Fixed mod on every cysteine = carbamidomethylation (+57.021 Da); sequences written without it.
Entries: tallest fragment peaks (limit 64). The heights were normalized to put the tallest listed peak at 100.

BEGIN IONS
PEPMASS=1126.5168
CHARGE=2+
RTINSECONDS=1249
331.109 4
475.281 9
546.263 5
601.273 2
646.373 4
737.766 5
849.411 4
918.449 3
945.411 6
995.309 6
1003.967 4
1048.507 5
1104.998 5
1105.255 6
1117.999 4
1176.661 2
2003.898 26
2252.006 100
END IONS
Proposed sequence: FTPWSDLDNQNCQATWIR, 60%
Observed mass: 2251.019 Da
Annotated peaks:
m/z 601.27: b5-18
m/z 646.37: y5
m/z 945.41: y15-17(2+)
m/z 1048.51: y8
m/z 1118.00: parent-17(2+)
m/z 2003.90: y16
m/z 2252.01: parent

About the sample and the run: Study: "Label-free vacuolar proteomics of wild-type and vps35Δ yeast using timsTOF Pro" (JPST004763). The origin of the sample is Saccharomyces cerevisiae. Sample details: strain: BY4741; material: isolated vacuoles; genotype: vps35 deletion; time: stationary phase. The digest was prepared with trypsin. The measurements were made on timsTOF Pro.